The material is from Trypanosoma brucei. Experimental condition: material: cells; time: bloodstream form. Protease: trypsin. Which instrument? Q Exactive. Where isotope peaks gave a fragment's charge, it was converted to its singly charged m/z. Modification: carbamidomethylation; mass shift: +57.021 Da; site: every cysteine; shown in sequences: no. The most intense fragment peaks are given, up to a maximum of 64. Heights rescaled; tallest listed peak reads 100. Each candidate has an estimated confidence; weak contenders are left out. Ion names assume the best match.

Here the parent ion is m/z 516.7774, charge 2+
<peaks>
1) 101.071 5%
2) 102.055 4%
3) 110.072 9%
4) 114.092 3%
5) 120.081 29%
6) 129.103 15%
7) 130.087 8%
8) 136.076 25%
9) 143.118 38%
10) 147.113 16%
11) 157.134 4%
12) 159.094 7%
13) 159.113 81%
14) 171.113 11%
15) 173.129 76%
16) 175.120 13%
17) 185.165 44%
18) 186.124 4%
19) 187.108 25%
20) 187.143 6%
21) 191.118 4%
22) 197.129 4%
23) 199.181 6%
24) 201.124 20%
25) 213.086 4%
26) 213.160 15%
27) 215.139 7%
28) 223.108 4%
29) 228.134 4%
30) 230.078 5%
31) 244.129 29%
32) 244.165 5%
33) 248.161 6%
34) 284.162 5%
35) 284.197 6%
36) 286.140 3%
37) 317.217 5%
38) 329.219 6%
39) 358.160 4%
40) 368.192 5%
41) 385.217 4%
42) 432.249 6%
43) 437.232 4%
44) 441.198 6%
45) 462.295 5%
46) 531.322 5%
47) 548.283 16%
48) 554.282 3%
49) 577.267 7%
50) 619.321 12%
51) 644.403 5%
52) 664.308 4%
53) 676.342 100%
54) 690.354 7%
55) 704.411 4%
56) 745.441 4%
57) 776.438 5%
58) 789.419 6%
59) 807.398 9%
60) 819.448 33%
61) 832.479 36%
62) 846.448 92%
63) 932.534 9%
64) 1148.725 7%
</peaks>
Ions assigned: 175.120 (y1 +R), 385.217 (y3 +LN(-nh3)), 548.283 (y4 +Y), 619.321 (y5 +A), 676.342 (y6 +G), 789.419 (y7 +I), 846.448 (y8 +G), 187.108 (b2 +SV), 244.129 (b3 +G), 368.192 (y3-NH3), 159.113 (a2), 143.118 (internal GI-CO), 171.113 (internal GI), 228.134 (internal GIG), 136.076 (imm(Y))
Top candidate: SVGIGAYLN(-nh3)R
Assignment confidence: 75%
Other possibilities: none found
Precursor neutral mass: 1031.540 Da